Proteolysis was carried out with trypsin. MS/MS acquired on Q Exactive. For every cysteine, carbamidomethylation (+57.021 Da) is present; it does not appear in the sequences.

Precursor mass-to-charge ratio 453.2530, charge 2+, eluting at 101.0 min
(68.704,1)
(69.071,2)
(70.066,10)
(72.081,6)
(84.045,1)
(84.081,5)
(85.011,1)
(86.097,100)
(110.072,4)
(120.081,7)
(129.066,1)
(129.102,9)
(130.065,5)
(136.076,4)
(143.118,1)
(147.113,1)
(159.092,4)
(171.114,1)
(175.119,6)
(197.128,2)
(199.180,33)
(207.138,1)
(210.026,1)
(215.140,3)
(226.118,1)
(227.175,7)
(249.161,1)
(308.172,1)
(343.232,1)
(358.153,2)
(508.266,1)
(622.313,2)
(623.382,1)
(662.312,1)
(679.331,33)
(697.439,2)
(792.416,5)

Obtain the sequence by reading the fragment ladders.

Neutral mass 904.491 Da (precursor m/z 453.2530, 2+).

y series, read from the C-terminus, starting from water plus a proton (19.018):
y1 175.119: +156.101 = R
y3 508.266: +333.147 = tentatively F + W, order unknown
y4 622.313: +114.047 = N
y5 679.331: +57.018 = G
y6 792.416: +113.085 = L/I
From: last y ion; to: whole peptide (MH+); difference: 113.08 = L/I

Sequence with mass gaps: LLGN[gap 333.147]R. Mass does not tell L from I, so L stands for either.

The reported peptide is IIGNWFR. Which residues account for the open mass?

333.147 = WF (calculated 333.148)
The peptide's calculated mass is 904.492 Da.

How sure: 0.99
Annotation:
y1 +R	175.12
y3 +WF	508.27
y4 +N	622.31
y5 +G	679.33
y6 +I	792.42
b2 +II	227.18
a2	199.18
int. IG-CO	143.12
int. IG	171.11
int. GNW	358.15
Imm-L/I	86.10
Imm-F	120.08
Imm-W	159.09